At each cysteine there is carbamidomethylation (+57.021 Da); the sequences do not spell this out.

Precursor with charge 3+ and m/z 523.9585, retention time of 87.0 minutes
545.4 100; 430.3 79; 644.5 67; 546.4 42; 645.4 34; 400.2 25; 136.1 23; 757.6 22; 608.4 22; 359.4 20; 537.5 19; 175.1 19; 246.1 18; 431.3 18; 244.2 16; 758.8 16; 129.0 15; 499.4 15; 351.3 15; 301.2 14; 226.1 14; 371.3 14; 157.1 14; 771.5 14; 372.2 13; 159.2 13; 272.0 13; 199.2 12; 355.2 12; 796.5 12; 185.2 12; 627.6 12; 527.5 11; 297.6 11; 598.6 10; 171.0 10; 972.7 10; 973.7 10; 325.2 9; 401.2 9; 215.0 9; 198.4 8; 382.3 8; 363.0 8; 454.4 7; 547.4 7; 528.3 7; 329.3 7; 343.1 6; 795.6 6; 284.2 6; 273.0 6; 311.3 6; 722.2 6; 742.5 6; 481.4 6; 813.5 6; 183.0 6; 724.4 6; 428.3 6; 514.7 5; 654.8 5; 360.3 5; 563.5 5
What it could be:
1) GADGVVVGSALVDALAR 99%
Modifications: none; Elemental formula: C67H116N20O23; Calculated mass: 1568.8522 Da; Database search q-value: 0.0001; Order not shown by the fragments: G1-A2, G8-S9
Matched peaks:
* 175.1 = y1
* 246.1 = y2
* 359.4 = y3
* 430.3 = y4
* 545.4 = y5
* 644.5 = y6
* 757.6 = y7
* 972.7 = y10
* 129.0 = b2
* 244.2 = b3
* 301.2 = b4
* 400.2 = b5
* 499.4 = b6
* 598.6 = b7
* 742.5 = b9
* 813.5 = b10
* 157.1 = y1-H2O
* 226.1 = b3-H2O
* 382.3 = b5-H2O
* 481.4 = b6-H2O
* 724.4 = b9-H2O
* 360.3 = y3 isotope
* 401.2 = b5 isotope
* 431.3 = y4 isotope
* 546.4 = y5 isotope
* 645.4 = y6 isotope

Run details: Sample from Methylorubrum extorquens PA1. Sample details: strain: PA1; material: bacterial cells. The protein sample was treated with trypsin for digestion. Which instrument and fragmentation? Orbitrap Fusion and HCD. Fragment masses are of low resolution, good to about 0.5 m/z.